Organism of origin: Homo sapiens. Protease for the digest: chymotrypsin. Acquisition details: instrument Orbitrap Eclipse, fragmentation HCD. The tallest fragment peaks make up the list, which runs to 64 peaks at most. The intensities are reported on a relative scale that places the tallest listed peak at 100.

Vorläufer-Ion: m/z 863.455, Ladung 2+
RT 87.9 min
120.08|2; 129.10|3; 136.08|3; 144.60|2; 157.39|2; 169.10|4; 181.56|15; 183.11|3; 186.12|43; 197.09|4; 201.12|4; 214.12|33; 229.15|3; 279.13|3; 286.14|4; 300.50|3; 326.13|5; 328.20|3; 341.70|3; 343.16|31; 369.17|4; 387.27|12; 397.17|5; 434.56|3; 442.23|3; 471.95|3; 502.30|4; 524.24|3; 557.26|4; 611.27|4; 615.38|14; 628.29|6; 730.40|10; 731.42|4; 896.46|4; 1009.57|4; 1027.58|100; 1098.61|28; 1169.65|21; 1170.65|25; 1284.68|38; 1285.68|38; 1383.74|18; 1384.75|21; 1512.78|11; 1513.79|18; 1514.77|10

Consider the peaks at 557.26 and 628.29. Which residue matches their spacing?
Gap of 71.03 observed, consistent with residue mass 71.04 for alanine (A).

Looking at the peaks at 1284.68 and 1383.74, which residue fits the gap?
Spacing 99.06 -> valine (V), residue mass 99.07.

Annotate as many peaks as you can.
y3 +RVL 387.27 | y4 +N[Deamidated] 502.30 | y5 +L 615.38 | y6 +D 730.40 | y9 +PTV 1027.58 | y10 +A 1098.61 | y11 +A 1169.65 | y12 +D 1284.68 | y13 +V 1383.74 | y14 +E 1512.78 | b2 +NV 214.12 | b3 +E 343.16 | b4 +V 442.23 | b5 +D 557.26 | b6 +A 628.29 | y9-18 1009.57 | b2-17 197.09 | b3-17 326.13 | b6-17 611.27 | a2 186.12 | internal AP 169.10 | internal TV-18 183.11 | internal TV 201.12 | internal VDA 286.14 | y11 iso1 1170.65 | y12 iso1 1285.68 | y13 iso1 1384.75 | y14 iso1 1513.79

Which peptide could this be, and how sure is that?
NVEVDAAPTVDLN[Deamidated]RVL
Reliability: firm

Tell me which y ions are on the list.
y3, y4, y5, y6, y9, y10, y11, y12, y13 and y14.

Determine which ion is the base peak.
m/z 1027.58 is y9: the last 9 residues (PTVDLNRVL), charge 1+.

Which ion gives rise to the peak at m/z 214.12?
Assignment for m/z 214.12: b2, i.e. the first 2 residues (NV), charge 1+.

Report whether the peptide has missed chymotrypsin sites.
No cut occurred after L12, so the count is 1.